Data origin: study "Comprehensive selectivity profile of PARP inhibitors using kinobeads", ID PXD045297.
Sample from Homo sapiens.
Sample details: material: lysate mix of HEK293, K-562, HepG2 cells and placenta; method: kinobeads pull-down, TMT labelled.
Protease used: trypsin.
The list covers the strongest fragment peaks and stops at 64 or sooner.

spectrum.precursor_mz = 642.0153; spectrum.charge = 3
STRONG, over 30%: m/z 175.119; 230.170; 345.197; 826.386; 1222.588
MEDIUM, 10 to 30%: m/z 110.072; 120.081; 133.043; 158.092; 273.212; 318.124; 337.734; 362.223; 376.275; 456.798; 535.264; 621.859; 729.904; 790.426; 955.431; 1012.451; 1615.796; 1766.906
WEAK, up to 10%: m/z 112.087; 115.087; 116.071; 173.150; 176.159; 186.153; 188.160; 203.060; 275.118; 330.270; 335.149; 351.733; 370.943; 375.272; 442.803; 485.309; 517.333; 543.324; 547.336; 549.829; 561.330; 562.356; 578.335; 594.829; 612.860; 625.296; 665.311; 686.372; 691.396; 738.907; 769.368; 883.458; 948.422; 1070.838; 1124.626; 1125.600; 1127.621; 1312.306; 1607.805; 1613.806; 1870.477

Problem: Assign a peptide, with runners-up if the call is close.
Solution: (tmt)-DK(tmt)PLGEGSFSIC(cam)R
Confidence: secure
Other contenders: -

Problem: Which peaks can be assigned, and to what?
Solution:
112.087	imm R-NH3
120.081	imm F
133.043	imm C(cam)
158.092	y1-NH3
175.119	y1
230.170	cleaved tag
318.124	y2-NH3
335.149	y2
345.197	b1
351.733	b2^2
456.798	b4^2
485.309	b5^2
535.264	y4
549.829	b6^2
612.860	b8-H2O^2
621.859	b8^2
665.311	y5-NH3
729.904	b10-H2O^2
738.907	b10^2
769.368	y6
790.426	y12^2
826.386	y7
955.431	y8
1012.451	y9
1222.588	y11

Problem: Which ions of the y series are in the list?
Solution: y1, y2, y4, y6, y7, y8, y9, y11 and y12.

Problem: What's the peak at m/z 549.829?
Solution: m/z 549.829 is due to b6^2, that is, the first 6 residues (DKPLGE), charge 2+.